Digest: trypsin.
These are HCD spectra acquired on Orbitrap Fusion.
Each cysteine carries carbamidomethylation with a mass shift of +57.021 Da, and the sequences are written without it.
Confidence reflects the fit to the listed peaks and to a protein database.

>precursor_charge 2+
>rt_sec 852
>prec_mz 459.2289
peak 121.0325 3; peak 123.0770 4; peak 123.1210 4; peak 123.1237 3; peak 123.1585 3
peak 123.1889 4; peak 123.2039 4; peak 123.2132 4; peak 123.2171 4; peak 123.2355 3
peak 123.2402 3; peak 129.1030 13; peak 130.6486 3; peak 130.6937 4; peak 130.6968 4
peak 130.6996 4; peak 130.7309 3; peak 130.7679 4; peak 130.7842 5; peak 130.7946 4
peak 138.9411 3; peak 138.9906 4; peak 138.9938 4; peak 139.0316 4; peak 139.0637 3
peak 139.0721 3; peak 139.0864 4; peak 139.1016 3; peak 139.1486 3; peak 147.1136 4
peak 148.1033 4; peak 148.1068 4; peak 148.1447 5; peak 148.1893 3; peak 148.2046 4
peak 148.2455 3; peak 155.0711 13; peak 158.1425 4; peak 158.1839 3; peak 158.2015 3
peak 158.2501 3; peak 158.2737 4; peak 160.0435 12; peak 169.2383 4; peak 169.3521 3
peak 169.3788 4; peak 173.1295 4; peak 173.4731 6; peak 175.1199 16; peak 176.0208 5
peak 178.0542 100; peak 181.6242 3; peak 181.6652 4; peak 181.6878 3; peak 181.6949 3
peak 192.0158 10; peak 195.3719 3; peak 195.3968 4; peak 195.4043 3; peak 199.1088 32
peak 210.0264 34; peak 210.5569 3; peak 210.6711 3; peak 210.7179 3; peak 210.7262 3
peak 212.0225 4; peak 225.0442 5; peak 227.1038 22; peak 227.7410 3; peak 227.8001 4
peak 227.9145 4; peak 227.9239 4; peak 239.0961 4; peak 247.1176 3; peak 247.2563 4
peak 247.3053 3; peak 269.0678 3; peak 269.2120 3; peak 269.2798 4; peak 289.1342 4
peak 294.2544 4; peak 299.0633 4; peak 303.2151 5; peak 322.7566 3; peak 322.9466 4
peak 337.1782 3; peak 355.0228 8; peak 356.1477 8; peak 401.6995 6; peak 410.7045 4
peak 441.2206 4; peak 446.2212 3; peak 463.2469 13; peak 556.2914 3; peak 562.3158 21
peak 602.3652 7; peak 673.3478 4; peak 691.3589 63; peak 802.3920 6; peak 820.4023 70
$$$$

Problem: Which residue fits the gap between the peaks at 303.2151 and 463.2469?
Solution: They sit 160.0318 apart, and that matches cysteine (C) with carbamidomethylation (residue mass 160.0306).

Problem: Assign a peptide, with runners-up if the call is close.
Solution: PEEVCKR
P(correct): 99%

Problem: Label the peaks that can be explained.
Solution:
- 175.12: y1
- 303.22: y2
- 463.25: y3
- 562.32: y4
- 691.36: y5
- 820.40: y6
- 410.70: y6++
- 227.10: b2
- 356.15: b3
- 446.22: y3-NH3
- 673.35: y5-H2O
- 337.18: y5-H2O++
- 802.39: y6-H2O
- 401.70: y6-H2O++
- 199.11: a2

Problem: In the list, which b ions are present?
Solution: b2 and b3.

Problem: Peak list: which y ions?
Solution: y1, y2, y3, y4, y5 and y6.

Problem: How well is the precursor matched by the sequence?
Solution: The calculated value is m/z 459.2291, and the resulting error is -0.4 ppm.

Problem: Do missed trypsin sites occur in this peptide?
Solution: Missed cleavages: 1; C-terminal to K6.